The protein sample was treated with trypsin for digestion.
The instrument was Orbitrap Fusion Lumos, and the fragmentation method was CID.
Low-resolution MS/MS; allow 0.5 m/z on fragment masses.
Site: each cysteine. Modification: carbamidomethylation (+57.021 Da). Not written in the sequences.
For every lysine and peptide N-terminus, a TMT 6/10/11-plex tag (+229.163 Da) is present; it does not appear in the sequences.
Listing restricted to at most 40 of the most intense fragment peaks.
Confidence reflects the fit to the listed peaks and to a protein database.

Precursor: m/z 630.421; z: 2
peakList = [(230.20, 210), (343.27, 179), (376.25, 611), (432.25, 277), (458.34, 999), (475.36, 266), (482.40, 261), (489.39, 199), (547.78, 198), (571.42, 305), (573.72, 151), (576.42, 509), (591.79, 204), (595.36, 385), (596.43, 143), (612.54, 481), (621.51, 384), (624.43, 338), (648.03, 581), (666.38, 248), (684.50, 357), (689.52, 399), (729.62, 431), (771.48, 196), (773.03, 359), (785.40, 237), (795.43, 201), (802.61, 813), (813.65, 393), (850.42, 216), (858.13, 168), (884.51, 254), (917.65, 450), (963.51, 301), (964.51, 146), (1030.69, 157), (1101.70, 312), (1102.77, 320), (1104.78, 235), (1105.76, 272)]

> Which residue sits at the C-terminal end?
Lysine [K].

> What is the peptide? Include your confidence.
LDLLSLK
Estimated probability: 90%
Runners-up: LDIISLK, probability 5%

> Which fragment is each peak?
[(343.27, "b1"), (376.25, "y1"), (458.34, "b2"), (489.39, "y2"), (571.42, "b3"), (576.42, "y3"), (621.51, "precursor-H2O²⁺"), (684.50, "b4"), (689.52, "y4"), (771.48, "b5"), (802.61, "y5"), (884.51, "b6"), (917.65, "y6")]

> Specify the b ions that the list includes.
b1, b2, b3, b4, b5 and b6.